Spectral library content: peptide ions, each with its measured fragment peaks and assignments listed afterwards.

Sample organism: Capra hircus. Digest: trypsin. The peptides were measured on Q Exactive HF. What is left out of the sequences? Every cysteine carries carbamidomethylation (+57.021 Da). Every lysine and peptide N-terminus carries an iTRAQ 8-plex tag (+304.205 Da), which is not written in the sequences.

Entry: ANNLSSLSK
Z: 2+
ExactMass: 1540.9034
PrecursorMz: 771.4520
mz: [139.087, 141.092, 143.104, 145.101, 147.110, 149.117, 157.097, 159.104, 163.111, 171.077, 201.182, 203.184, 205.190, 219.192, 221.195, 223.201, 227.431, 304.225, 305.208, 362.232, 376.246, 451.314, 490.286, 538.345, 587.299, 603.335, 604.332, 651.437, 689.422, 717.415, 738.462, 743.466, 786.439, 804.447, 825.497, 828.433, 873.476, 891.478, 986.543, 1237.696]
intensity: [29, 40, 12, 32, 58, 25, 22, 25, 22, 20, 88, 100, 65, 54, 45, 26, 20, 21, 38, 19, 86, 36, 40, 45, 13, 17, 99, 13, 33, 55, 20, 13, 16, 24, 32, 13, 30, 22, 14, 51]
annotation: [null, null, null, null, null, null, null, null, null, null, null, null, null, null, null, null, null, null, "whole tag", null, "b1+", "y1+", "b2+", "y2+", "b3-NH3+", null, "b3+", "y3+", "a4+", "b4+", "y4+", null, "b5-H2O+", "b5+", "y5+", null, "b6-H2O+", "b6+", "b7-H2O+", null]
P(correct): 99%

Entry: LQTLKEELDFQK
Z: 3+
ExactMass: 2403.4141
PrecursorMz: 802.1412
mz: [101.071, 141.093, 141.103, 143.108, 145.100, 147.109, 159.104, 163.111, 165.118, 188.110, 200.180, 201.182, 202.181, 203.183, 205.191, 218.191, 219.192, 221.194, 305.210, 417.292, 418.293, 450.312, 451.314, 545.350, 546.352, 562.344, 579.377, 629.392, 647.401, 725.442, 725.935, 726.446, 760.483, 777.513, 839.492, 839.983, 841.473, 1050.100, 1146.669, 1374.773]
intensity: [10, 16, 10, 16, 28, 28, 14, 18, 11, 8, 16, 100, 11, 35, 10, 7, 49, 21, 23, 14, 40, 9, 27, 9, 28, 7, 7, 8, 17, 11, 11, 20, 13, 7, 11, 11, 10, 7, 7, 8]
annotation: ["imm(Q)", null, null, null, null, null, null, null, null, null, null, null, null, null, null, null, null, null, "whole tag", null, "b1+", null, "y1+", null, "b2+", "y2-NH3+", "y2+", "b3-H2O+", "b3+", null, "b7++", "y3+", "b4+", null, null, "b9++", "y4+", null, null, null]
P(correct): 99%

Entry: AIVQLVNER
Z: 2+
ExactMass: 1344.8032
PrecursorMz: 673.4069
mz: [101.071, 112.087, 141.092, 145.101, 147.109, 158.093, 175.119, 201.182, 203.184, 205.190, 219.193, 228.135, 242.150, 304.228, 305.207, 341.219, 375.244, 376.246, 401.179, 412.253, 418.204, 488.327, 489.330, 517.275, 525.338, 588.402, 630.357, 716.456, 741.386, 758.415, 857.485, 867.471, 970.569, 980.559, 1041.605, 1127.624, 1197.693, 1199.704, 1203.710, 1205.719]
intensity: [6, 6, 6, 7, 9, 6, 42, 20, 12, 8, 7, 15, 7, 6, 6, 20, 16, 41, 14, 9, 9, 7, 19, 8, 6, 10, 12, 16, 6, 16, 31, 7, 33, 8, 100, 10, 7, 16, 18, 6]
annotation: ["imm(Q)", "imm(R-NH3)", null, null, null, "y1-NH3+", "y1+", null, null, null, null, "VQ internal", "QL internal", null, null, "IVQ internal", null, "b1+", "y3-NH3+", null, "y3+", null, "b2+", "y4+", null, "b3+", "y5+", "b4+", "y6-NH3+", "y6+", "y7+", null, "y8+", null, null, null, null, null, null, null]
P(correct): 99%

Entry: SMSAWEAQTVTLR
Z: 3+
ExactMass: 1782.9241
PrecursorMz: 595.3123
mz: [102.055, 130.065, 132.081, 147.109, 158.093, 159.092, 170.060, 175.119, 187.087, 201.182, 219.192, 271.177, 288.204, 305.208, 323.218, 341.135, 372.224, 374.230, 389.250, 392.241, 412.172, 488.318, 523.282, 582.318, 589.369, 592.303, 610.314, 653.356, 663.339, 681.350, 700.401, 717.426, 770.448, 773.450, 788.461, 839.432, 867.423, 886.537, 899.492, 917.506]
intensity: [16, 34, 8, 6, 6, 100, 9, 31, 11, 8, 6, 7, 6, 6, 6, 9, 6, 12, 12, 18, 6, 12, 12, 7, 23, 22, 28, 12, 16, 38, 8, 18, 6, 9, 27, 8, 12, 18, 7, 14]
annotation: ["imm(E)", null, null, null, "y1-NH3+", "imm(W)", null, "y1+", null, null, null, "y2-NH3+", "y2+", null, null, null, "y3-NH3+", null, "y3+", "b1+", null, "y4+", "b2+", "a3+", "y5+", "b3-H2O+", "b3+", "a4+", "b4-H2O+", "b4+", "y6-NH3+", "y6+", "y7-H2O+", null, "y7+", "a5+", "b5+", null, "y8-H2O+", "y8+"]
P(correct): 99%